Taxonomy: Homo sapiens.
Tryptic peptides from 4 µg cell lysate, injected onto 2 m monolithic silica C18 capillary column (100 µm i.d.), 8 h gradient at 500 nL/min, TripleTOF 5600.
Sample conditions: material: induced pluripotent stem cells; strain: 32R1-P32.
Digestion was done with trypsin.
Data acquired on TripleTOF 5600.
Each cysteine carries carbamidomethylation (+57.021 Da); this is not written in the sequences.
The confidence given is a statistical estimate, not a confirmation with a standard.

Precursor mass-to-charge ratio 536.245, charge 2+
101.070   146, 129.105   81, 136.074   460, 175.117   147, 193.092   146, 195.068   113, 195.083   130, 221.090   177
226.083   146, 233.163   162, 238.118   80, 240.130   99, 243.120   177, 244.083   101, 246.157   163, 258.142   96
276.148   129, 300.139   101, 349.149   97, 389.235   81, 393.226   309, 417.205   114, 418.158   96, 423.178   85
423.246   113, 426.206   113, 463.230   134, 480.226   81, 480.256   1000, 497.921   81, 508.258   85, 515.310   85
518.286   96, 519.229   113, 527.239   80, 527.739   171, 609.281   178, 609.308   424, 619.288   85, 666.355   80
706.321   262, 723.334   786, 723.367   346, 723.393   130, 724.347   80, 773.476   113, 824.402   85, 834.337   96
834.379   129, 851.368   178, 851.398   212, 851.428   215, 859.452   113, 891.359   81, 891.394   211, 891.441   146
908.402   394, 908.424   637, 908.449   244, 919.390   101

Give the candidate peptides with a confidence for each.
YGQNESFAR (99%)

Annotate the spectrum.
  101.070 Imm-Q
  136.074 Imm-Y
  175.117 y1+
  221.090 b2+
  246.157 y2+
  349.149 b3+
  393.226 y3+
  417.205 y7-H2O++
  426.206 y7++
  463.230 y4-NH3+
  480.256 y4+
  527.239 prec-H2O++
  527.739 prec-NH3++
  609.308 y5+
  706.321 y6-NH3+
  723.334 y6+
  834.379 y7-NH3+
  851.398 y7+
  891.394 y8-NH3+
  908.424 y8+

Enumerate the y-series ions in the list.
y1, y2, y3, y4, y5, y6, y7 and y8.

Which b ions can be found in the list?
b2 and b3.